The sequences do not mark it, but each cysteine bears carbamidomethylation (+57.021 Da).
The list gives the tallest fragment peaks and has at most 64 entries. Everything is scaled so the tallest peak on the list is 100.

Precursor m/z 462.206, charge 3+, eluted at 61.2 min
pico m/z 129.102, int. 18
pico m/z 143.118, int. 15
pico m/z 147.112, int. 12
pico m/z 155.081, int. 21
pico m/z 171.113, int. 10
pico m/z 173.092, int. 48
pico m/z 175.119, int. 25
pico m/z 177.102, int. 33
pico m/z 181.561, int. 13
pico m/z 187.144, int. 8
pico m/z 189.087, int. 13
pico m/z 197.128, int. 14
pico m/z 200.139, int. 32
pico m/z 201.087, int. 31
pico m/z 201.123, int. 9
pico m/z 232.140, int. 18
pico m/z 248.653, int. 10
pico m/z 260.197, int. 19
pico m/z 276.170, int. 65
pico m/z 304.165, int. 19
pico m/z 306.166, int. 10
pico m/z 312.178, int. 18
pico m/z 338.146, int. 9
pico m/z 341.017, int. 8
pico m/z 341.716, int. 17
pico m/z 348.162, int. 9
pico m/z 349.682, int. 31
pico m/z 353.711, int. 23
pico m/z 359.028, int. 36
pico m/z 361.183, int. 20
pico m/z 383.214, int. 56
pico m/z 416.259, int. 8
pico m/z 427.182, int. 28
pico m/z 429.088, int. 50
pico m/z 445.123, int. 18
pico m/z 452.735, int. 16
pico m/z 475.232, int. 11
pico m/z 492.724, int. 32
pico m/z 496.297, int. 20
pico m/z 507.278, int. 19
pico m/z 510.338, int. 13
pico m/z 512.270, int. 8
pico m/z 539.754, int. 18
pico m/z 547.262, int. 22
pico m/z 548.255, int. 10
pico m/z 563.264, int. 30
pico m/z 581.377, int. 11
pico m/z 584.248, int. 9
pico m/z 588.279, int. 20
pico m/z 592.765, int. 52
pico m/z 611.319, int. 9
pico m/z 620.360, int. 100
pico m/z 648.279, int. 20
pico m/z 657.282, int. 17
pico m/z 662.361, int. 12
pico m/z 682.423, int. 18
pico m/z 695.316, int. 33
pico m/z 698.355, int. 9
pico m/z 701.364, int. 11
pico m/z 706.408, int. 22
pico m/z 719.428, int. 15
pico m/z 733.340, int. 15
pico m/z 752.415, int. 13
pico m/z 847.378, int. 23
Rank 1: AEAEHNWWEGR, probability 99%
Modifications: none
Chemical formula: C61H81N19O19
Monoisotopic mass: 1383.5956 Da
Explained intensity: 25%
Backbone bonds with an ion: 9 of 10
Protein's organism: Mus musculus
Observed mass: 1383.596 Da
Stretches of unproven order: A3-E4
Marked peaks:
pico m/z 129.102, int. 18 (unknown)
pico m/z 143.118, int. 15 (unknown)
pico m/z 147.112, int. 12 (unknown)
pico m/z 155.081, int. 21 (unknown)
pico m/z 171.113, int. 10 (unknown)
pico m/z 173.092, int. 48 (a2+)
pico m/z 175.119, int. 25 (y1+)
pico m/z 177.102, int. 33 (unknown)
pico m/z 181.561, int. 13 (unknown)
pico m/z 187.144, int. 8 (unknown)
pico m/z 189.087, int. 13 (unknown)
pico m/z 197.128, int. 14 (unknown)
pico m/z 200.139, int. 32 (unknown)
pico m/z 201.087, int. 31 (b2+)
pico m/z 201.123, int. 9 (unknown)
pico m/z 232.140, int. 18 (y2+)
pico m/z 248.653, int. 10 (unknown)
pico m/z 260.197, int. 19 (unknown)
pico m/z 276.170, int. 65 (unknown)
pico m/z 304.165, int. 19 (unknown)
pico m/z 306.166, int. 10 (unknown)
pico m/z 312.178, int. 18 (unknown)
pico m/z 338.146, int. 9 (internal AEH)
pico m/z 341.017, int. 8 (unknown)
pico m/z 341.716, int. 17 (unknown)
pico m/z 348.162, int. 9 (unknown)
pico m/z 349.682, int. 31 (unknown)
pico m/z 353.711, int. 23 (unknown)
pico m/z 359.028, int. 36 (unknown)
pico m/z 361.183, int. 20 (y3+)
pico m/z 383.214, int. 56 (unknown)
pico m/z 416.259, int. 8 (unknown)
pico m/z 427.182, int. 28 (unknown)
pico m/z 429.088, int. 50 (unknown)
pico m/z 445.123, int. 18 (unknown)
pico m/z 452.735, int. 16 (unknown)
pico m/z 475.232, int. 11 (unknown)
pico m/z 492.724, int. 32 (y7++)
pico m/z 496.297, int. 20 (unknown)
pico m/z 507.278, int. 19 (unknown)
pico m/z 510.338, int. 13 (unknown)
pico m/z 512.270, int. 8 (unknown)
pico m/z 539.754, int. 18 (unknown)
pico m/z 547.262, int. 22 (y4+)
pico m/z 548.255, int. 10 (unknown)
pico m/z 563.264, int. 30 (unknown)
pico m/z 581.377, int. 11 (unknown)
pico m/z 584.248, int. 9 (y9-NH3++)
pico m/z 588.279, int. 20 (unknown)
pico m/z 592.765, int. 52 (y9++)
pico m/z 611.319, int. 9 (unknown)
pico m/z 620.360, int. 100 (unknown)
pico m/z 648.279, int. 20 (y10-H2O++)
pico m/z 657.282, int. 17 (y10++)
pico m/z 662.361, int. 12 (unknown)
pico m/z 682.423, int. 18 (unknown)
pico m/z 695.316, int. 33 (unknown)
pico m/z 698.355, int. 9 (unknown)
pico m/z 701.364, int. 11 (unknown)
pico m/z 706.408, int. 22 (unknown)
pico m/z 719.428, int. 15 (unknown)
pico m/z 733.340, int. 15 (y5+)
pico m/z 752.415, int. 13 (unknown)
pico m/z 847.378, int. 23 (y6+)
Probably mixed in: CKELGITALHIK, 3+, precursor 461.60. Ions: y1+ 147.112, y2+ 260.197, y4+ 510.338, y5+ 581.377, b5+ 588.279, y6+ 682.423, b6+ 701.364

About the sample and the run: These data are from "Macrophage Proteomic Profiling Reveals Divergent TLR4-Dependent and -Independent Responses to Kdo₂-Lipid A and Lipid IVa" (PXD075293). The sample analysed here came from Mus musculus. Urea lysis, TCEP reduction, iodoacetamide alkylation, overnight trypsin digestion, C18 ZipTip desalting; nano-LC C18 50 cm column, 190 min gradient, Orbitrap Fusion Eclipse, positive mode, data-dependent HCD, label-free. Sample conditions: strain: immortalized bone-marrow-derived macrophages (iBMDM); material: cells; genotype: wild type; treatment: Pam3CSK4 priming then transfected Kdo2-lipid A (double stimulation); time: 6 h priming then 24 h transfection. For digestion, trypsin was used. The peptide ions were fragmented by HCD.